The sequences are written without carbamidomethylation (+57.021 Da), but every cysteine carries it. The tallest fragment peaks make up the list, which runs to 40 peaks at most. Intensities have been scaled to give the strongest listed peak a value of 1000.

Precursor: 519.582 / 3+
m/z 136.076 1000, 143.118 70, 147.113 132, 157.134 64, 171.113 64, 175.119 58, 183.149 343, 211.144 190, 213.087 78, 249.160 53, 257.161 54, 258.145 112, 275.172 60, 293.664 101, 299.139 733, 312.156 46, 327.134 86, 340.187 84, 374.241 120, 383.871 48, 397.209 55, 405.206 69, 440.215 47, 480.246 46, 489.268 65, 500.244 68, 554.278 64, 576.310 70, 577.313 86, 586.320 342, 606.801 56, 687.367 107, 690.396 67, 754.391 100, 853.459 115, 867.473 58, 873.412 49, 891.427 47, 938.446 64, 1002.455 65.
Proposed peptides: {"YYPLEGM(ox)TPDVQK": "99%"}
PTMs: oxidation on M7
Intensity explained: 77%
Cleavages seen: 8 of 12
Measured neutral mass: 1555.724 Da
Residues whose order the peaks leave open: P3-E5, G6-M7
Peak assignments: 136.08 imm(Y), 147.11 y1, 183.15 int PL-28, 211.14 int PL, 213.09 int PD, 257.16 y2-18, 258.15 y2-17, 275.17 y2, 293.66 y5^2+, 299.14 a2, 312.16 int PDV, 327.13 b2, 340.19 int PLE, 374.24 y3, 397.21 int PLEG, 440.22 int PDVQ, 489.27 y4, 586.32 y5, 606.80 y11-18^2+, 687.37 y6, 873.41 y8-18, 891.43 y8, 1002.46 y9-18

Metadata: The protease used was trypsin. Setup: LTQ Orbitrap Velos, HCD.